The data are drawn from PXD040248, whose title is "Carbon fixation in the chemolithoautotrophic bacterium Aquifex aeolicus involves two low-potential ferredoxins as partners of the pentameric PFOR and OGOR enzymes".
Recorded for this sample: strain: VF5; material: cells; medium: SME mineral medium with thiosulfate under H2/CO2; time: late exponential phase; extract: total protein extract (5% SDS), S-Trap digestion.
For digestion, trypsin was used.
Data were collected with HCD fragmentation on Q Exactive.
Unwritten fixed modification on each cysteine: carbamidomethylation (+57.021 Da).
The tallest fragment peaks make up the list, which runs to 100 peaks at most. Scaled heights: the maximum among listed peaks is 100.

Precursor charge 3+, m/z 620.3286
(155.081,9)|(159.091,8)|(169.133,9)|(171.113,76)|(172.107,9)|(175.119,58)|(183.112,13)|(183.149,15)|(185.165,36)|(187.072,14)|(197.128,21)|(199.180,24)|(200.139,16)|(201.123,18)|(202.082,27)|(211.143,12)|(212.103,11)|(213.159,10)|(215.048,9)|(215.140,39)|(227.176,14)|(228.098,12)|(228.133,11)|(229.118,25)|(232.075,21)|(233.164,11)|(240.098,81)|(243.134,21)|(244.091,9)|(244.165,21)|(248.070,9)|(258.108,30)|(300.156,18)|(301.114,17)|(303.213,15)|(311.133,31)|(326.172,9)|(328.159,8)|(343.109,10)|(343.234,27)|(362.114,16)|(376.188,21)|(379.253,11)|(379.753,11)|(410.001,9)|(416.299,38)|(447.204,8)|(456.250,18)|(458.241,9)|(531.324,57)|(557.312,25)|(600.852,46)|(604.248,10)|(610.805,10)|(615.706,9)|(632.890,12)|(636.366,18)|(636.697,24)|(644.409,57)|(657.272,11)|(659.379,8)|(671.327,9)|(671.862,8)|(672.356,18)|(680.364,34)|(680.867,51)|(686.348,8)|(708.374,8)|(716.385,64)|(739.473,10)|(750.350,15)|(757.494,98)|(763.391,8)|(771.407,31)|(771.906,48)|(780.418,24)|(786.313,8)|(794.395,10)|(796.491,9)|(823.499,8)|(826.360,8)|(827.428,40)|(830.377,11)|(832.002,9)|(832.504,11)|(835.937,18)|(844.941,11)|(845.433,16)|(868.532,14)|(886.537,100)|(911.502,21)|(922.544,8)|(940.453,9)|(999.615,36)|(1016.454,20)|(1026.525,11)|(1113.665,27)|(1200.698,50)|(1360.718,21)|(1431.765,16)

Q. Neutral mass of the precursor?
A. The expression (m/z − 1.00728) × 3 evaluates to 1857.964 Da.

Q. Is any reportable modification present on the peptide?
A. No, there is none to report.

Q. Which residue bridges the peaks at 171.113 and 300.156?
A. That is a gap of 129.043, so it matches glutamate (E) (residue mass 129.043).

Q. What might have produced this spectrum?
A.
* GIEQACSNLELLDLKR, 99%

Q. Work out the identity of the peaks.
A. b2 171.113; y1 175.119; int(LL-CO) 199.180; y3-NH3^2 200.139; int(LD-CO) 201.123; int(SN) 202.082; int(IE-CO) 215.140; int(LL) 227.176; int(NL) 228.133; int(LD) 229.118; int(AC) 232.075; int(EQ-H2O) 240.098; int(IE) 243.134; int(CS) 248.070; int(EQ) 258.108; b3 300.156; y2 303.213; int(CSN) 362.114; y6^2 379.253; y3 416.299; y4 531.324; y10^2 600.852; y5 644.409; y11-H2O^2 671.862; y11-NH3^2 672.356; y11^2 680.867; y12^2 716.385; y6 757.494; y13-H2O^2 771.407; y13-NH3^2 771.906; y13^2 780.418; y14-H2O^2 835.937; y14^2 844.941; y7-H2O 868.532; y7 886.537; y8 999.615; y9 1113.665; y10 1200.698; y11 1360.718; y12 1431.765